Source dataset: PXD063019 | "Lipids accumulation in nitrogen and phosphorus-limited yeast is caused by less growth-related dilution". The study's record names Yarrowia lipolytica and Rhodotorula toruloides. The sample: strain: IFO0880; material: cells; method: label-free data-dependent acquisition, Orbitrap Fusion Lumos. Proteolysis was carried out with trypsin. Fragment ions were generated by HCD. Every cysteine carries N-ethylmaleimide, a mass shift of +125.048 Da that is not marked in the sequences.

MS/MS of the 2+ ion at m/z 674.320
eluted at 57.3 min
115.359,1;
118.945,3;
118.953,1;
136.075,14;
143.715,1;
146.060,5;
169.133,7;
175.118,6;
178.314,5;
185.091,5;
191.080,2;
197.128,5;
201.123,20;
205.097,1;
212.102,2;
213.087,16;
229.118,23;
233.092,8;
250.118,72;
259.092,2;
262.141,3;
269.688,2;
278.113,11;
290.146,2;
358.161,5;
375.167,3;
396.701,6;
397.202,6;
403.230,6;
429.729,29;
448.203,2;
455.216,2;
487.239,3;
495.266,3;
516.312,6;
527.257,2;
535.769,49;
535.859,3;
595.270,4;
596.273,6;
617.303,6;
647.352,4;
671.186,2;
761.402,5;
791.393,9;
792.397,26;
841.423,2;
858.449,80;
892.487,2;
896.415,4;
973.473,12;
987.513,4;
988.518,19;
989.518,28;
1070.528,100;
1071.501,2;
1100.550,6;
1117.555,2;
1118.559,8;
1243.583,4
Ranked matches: {"NYPDPNMIIDR": 0.99}
Modifications: none
Elemental formula: C58H90N16O19S
Monoisotopic mass: 1346.6289 Da
Explained intensity: 64%
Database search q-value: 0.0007
Residues whose order the peaks leave open: none
Fragment assignments: 175.118: y(1)+, 290.146: y(2)+, 403.230: y(3)+, 516.312: y(4)+, 647.352: y(5)+, 761.402: y(6)+, 858.449: y(7)+, 429.729: y(7)++, 973.473: y(8)+, 487.239: y(8)++, 1070.528: y(9)+, 535.769: y(9)++, 617.303: y(10)++, 278.113: b(2)+, 375.167: b(3)+, 841.423: y(7)-NH3+, 527.257: y(9)-NH3++, 250.118: a(2)+, 185.091: int. PD-CO, 212.102: int. PN, 213.087: int. PD, 136.075: immonium Y
Probable second peptide in the scan: VEEPVPVFADDK [z=2] - 229.118: b(2)+, 262.141: y(2)+, 358.161: b(3)+, 448.203: y(4)+, 455.216: b(4)+, 595.270: y(5)+, 791.393: y(7)+, 987.513: y(9)+